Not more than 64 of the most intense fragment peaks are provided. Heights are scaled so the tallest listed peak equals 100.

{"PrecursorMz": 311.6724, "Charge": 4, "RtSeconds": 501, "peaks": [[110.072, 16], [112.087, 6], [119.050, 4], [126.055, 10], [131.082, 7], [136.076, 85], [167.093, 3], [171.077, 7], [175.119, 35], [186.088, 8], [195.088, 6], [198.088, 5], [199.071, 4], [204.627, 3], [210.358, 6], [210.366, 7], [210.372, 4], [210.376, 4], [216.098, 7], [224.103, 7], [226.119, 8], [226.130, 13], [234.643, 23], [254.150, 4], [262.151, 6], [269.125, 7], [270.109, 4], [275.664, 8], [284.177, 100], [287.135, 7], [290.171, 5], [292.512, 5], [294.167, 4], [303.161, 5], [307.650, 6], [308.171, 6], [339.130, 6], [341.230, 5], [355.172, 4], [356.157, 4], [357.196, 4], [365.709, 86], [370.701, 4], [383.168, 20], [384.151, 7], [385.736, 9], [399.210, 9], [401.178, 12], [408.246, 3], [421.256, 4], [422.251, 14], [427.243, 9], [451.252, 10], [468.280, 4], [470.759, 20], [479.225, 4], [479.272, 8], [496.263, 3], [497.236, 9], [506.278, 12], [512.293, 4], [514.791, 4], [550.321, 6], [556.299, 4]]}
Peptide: QSANLYVHRR (prob. 0.99)
PTMs: none | Elemental formula: C53H86N20O15 | Calculated mass: 1242.6582 Da | Bonds covered: 7 of 9 | Organism: Homo sapiens | Precursor neutral mass: 1242.660 Da | Residues whose order the peaks leave open: Q1-S2, H8-R9
Ions assigned: 110.072 is immonium H; 112.087 is immonium R-NH3; 136.076 is immonium Y; 175.119 is y1+; 186.088 is int AN; 198.088 is b2-H2O+; 199.071 is b2-NH3+; 216.098 is b2+; 226.130 is y3-NH3++; 234.643 is y3++; 269.125 is b3-H2O+; 270.109 is b3-NH3+; 275.664 is y4-NH3++; 284.177 is y4++; 287.135 is b3+; 294.167 is int HR; 365.709 is y5++; 383.168 is b4-H2O+; 384.151 is b4-NH3+; 401.178 is b4+; 422.251 is y6++; 451.252 is y3-NH3+; 468.280 is y3+; 470.759 is y7-NH3++; 479.272 is y7++; 497.236 is b5-NH3+; 506.278 is y8-NH3++; 514.791 is y8++; 550.321 is y4-NH3+; 556.299 is int YVHR

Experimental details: In terms of species, the sample is from Homo sapiens. The sample: strain: U2OS; material: cells; method: Q Exactive HF; fraction: F6. Proteins were proteolysed with trypsin. The spectra were recorded with HCD fragmentation.